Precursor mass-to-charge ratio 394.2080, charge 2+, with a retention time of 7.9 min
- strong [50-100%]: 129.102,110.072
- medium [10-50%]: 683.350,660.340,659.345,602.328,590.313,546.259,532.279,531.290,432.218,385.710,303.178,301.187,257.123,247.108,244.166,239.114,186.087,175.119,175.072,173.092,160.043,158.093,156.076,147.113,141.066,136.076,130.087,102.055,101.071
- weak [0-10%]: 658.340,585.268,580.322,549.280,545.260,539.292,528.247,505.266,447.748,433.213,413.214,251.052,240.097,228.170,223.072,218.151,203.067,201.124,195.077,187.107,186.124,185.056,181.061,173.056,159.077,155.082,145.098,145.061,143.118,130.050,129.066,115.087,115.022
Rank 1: NAAVEQR
How sure: 98%
PTMs: none
Mass error: +3.8 ppm
Intensity explained: 27%
Cleavages seen: 5 of 6
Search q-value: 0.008
Taxon: Mus musculus
Precursor neutral mass: 786.401 Da
Fragment matches:
- y1, 175.119
- a2, 158.093
- y5, 602.328
- b3, 257.123
- imm(E), 102.055
- y4, 531.290
- y3, 432.218
- y2, 303.178
- b2, 186.087
- imm(Q), 101.071
- b3-H2O, 239.114
- b3-NH3, 240.097

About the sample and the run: The specimen is from Mus musculus. Total protein (1 mg) immunoprecipitated overnight at 4 °C with anti-MeCP2 or IgG, captured on Dynabeads, then analysed by LC-MS/MS on a Q Exactive. Conditions of this sample: strain: NIH3T3; material: cells; time: 9 hours. The protease here was trypsin. The spectra were recorded on Q Exactive.